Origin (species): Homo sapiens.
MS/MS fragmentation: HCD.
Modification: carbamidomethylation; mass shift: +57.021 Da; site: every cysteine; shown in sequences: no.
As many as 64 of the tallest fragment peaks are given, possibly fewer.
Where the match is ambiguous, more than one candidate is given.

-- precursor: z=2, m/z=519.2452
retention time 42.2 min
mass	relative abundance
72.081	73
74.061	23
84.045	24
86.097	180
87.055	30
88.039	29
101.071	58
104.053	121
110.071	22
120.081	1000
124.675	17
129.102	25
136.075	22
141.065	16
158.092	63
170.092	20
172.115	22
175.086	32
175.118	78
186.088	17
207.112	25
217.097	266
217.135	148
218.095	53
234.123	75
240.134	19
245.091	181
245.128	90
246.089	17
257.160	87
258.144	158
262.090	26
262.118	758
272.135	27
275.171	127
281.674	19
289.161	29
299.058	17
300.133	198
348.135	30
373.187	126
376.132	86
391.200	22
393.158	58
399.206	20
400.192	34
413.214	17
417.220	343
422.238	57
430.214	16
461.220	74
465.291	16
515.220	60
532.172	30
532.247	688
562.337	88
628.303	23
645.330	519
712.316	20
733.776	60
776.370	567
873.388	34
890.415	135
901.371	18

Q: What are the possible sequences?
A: FNMIDQNR 99%

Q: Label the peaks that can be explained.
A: y1+ +R (175.12) | y2+ +N (289.16) | y3+ +Q (417.22) | y4+ +D (532.25) | y5+ +I (645.33) | y6+ +M (776.37) | y7+ +N (890.42) | b2+ +FN (262.12) | b3+ +M (393.16) | y1-NH3+ (158.09) | y2-NH3+ (272.14) | y3-H2O+ (399.21) | y3-NH3+ (400.19) | y4-NH3+ (515.22) | y5-NH3+ (628.30) | y7-NH3+ (873.39) | b2-NH3+ (245.09) | b3-NH3+ (376.13) | a2+ (234.12) | int. NM-CO (218.10) | int. NM (246.09) | immonium Q-NH3 (84.05) | immonium L/I (86.10) | immonium N (87.06) | immonium D (88.04) | immonium Q (101.07) | immonium M (104.05) | immonium F (120.08)

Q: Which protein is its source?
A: Myosin regulatory light polypeptide 9 (MYL9, P24844), residues 38 to 45; number of other genes with the same peptide: 2.